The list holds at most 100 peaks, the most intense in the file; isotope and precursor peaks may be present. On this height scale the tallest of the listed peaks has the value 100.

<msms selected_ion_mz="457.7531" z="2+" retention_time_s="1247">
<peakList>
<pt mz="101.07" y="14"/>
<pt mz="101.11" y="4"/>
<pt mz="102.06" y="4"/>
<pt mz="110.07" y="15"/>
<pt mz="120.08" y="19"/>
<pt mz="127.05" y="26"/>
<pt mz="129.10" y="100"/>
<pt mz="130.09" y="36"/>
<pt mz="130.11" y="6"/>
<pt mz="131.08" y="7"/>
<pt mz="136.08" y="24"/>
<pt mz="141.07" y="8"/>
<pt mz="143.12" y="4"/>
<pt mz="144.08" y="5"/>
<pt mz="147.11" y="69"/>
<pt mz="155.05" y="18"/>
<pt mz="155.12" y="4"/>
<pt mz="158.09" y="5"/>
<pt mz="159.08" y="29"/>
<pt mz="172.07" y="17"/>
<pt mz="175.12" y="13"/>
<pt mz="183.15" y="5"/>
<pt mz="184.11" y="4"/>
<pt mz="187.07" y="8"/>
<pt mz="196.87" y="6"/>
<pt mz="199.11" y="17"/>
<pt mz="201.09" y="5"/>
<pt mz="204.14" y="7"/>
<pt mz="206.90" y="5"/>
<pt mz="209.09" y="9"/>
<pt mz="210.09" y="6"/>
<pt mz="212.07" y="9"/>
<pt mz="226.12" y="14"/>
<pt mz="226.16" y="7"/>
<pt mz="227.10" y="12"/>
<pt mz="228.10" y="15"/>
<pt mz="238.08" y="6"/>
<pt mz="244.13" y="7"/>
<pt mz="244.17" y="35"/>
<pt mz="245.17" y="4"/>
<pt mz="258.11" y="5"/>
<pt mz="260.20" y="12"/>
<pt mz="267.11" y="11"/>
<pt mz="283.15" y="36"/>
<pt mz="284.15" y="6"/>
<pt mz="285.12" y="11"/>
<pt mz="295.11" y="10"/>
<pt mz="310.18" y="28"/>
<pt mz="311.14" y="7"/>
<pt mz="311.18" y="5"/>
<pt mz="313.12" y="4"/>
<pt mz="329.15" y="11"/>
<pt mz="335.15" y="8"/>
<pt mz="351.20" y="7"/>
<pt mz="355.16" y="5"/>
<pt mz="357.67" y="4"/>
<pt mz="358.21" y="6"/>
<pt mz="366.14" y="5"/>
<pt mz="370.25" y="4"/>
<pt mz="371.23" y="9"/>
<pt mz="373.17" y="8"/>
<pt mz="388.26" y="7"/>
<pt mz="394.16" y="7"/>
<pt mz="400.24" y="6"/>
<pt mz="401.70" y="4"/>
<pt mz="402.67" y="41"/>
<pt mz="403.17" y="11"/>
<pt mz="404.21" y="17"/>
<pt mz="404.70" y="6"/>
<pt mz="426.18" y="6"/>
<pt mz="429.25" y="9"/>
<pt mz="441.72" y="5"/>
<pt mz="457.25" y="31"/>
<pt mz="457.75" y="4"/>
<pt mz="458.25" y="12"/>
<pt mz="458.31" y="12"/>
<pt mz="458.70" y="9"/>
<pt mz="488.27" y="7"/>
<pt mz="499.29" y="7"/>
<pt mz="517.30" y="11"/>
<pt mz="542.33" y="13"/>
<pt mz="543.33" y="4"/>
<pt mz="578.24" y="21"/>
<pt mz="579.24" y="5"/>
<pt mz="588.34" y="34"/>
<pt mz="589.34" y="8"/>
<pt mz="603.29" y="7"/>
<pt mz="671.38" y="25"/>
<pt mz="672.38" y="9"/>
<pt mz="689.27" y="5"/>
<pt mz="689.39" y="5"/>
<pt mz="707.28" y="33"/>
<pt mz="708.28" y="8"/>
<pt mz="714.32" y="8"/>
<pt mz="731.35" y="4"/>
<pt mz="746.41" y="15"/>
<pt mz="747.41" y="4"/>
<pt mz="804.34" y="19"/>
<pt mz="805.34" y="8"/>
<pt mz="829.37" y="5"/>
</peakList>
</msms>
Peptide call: DKEIANPK
ID confidence: secure, 99%
PTMs: none; Molecular formula: C39H67N11O14; Monoisotopic mass: 913.4869 Da; Mass error: +5.2 ppm; Protein match: ATP synthase subunit 4 (ATP4, Q59ZE0); Protein positions: 206-213; Protein's organism: Candida albicans; Measured neutral mass: 913.492 Da; Termini: one end was not made by the enzyme
Fragment ions:
147.11	y1
244.17	y2
358.21	y3
429.25	y4
542.33	y5
671.38	y6
400.24	y7 2+
244.13	b2
373.17	b3
129.10	y1-H2O
130.09	y1-NH3
226.16	y2-H2O
226.12	b2-H2O
227.10	b2-NH3
355.16	b3-H2O
457.75	precursor 2+
371.23	int. KEI
101.11	imm. K
102.06	imm. E
130.11	y1-H2O 13C
245.17	y2 13C
543.33	y5 13C
672.38	y6 13C

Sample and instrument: Sample organism: Candida albicans. Conditions of this sample: material: isolated mitochondria; extract: FASP trypsin digest. Proteolysis: trypsin. MS2 spectra: HCD, acquired on LTQ Orbitrap Elite.